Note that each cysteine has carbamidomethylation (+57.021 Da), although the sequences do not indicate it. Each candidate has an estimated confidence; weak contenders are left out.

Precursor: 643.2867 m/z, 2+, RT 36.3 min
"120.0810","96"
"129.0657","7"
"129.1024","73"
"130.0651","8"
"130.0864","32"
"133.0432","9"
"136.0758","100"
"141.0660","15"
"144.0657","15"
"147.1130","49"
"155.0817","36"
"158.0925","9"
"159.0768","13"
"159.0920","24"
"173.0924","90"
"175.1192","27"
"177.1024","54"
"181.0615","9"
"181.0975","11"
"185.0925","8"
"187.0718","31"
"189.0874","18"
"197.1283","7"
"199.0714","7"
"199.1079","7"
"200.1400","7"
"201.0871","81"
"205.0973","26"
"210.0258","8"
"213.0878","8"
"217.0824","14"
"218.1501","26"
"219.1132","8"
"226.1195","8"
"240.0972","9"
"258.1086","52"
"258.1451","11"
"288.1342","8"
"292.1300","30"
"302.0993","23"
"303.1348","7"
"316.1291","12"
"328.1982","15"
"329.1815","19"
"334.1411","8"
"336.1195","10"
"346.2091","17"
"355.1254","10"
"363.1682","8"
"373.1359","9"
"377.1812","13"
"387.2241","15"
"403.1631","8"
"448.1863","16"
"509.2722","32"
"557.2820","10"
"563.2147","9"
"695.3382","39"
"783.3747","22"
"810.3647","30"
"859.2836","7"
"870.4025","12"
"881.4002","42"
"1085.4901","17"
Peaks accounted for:
mz,ion
147.1130,y1
218.1501,y2
346.2091,y3
509.2722,y4
695.3382,y6
810.3647,y7
881.4002,y8
1085.4901,y10
201.0871,b2
258.1086,b3
129.1024,y1-H2O
130.0864,y1-NH3
200.1400,y2-H2O
328.1982,y3-H2O
329.1815,y3-NH3
240.0972,b3-H2O
173.0924,a2
159.0768,int. EG-CO
177.1024,int. GF-CO
187.0718,int. EG
205.0973,int. GF
219.1132,int. FA
292.1300,int. YQ
302.0993,int. DGE
316.1291,int. EGF-H2O
334.1411,int. EGF
363.1682,int. YQA
373.1359,int. ADGE
120.0810,imm(F)
136.0758,imm(Y)
Top hit: AEGFADGEYQAK - 99%
Modified residues: none; Molecular formula: C56H80N14O21; Calculated mass: 1284.5622 Da; Precursor mass error: -2.6 ppm; Bond coverage: 9 of 11; From protein: Rpn family recombination-promoting nuclease/putative transposase (TDE_2556, Q73K09); Organism: Treponema denticola; Observed mass: 1284.559 Da; Order not fixed by the main ion series: A1-E2, G7-E8

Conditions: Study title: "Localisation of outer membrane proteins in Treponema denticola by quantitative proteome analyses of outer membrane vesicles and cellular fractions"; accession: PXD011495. The origin of the sample is Treponema denticola ATCC 35405. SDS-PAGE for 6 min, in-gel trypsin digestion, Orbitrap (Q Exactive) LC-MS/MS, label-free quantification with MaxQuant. Sample conditions: strain: ATCC 35405. The protein sample was treated with trypsin for digestion. Spectra from Q Exactive, fragmentation method HCD.